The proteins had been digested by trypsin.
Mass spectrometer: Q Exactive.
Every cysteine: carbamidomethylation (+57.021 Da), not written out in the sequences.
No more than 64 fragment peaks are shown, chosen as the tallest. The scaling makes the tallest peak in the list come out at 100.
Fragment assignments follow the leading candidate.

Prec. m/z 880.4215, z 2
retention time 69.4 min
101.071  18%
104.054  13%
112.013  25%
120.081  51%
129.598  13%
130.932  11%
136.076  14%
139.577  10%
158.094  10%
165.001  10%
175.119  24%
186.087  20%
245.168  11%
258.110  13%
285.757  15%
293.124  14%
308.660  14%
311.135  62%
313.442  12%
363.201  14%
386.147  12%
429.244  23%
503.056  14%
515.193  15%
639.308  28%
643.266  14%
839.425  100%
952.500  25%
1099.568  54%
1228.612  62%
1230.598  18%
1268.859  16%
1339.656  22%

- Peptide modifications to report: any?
  No, none to report.

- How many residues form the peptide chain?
  15 residues long.

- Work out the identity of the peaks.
  175.119 (y1 +R); 363.201 (y3 +TS); 639.308 (y5 +FE); 839.425 (y7 +SL); 952.500 (y8 +I); 1099.568 (y9 +F); 1228.612 (y10 +E); 186.087 (b2 +QG); 1339.656 (y11-NH3); 386.147 (b4-H2O); 515.193 (b5-NH3); 101.071 (a1); 158.094 (a2); 258.110 (QE internal); 104.054 (Imm-M); 120.081 (Imm-F)

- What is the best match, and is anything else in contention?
  QGSMQEFISLFETSR
Probability: 0.99
Alternative assignments: none close

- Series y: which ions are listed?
  y1, y3, y5, y7, y8, y9 and y10.

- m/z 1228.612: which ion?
  That's y10 at m/z 1228.612, in other words the last 10 residues (EFISLFETSR), charge 1+.

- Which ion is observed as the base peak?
  The ion at m/z 839.425 is y7, corresponding to the last 7 residues (SLFETSR), charge 1+.

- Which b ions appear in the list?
  b2.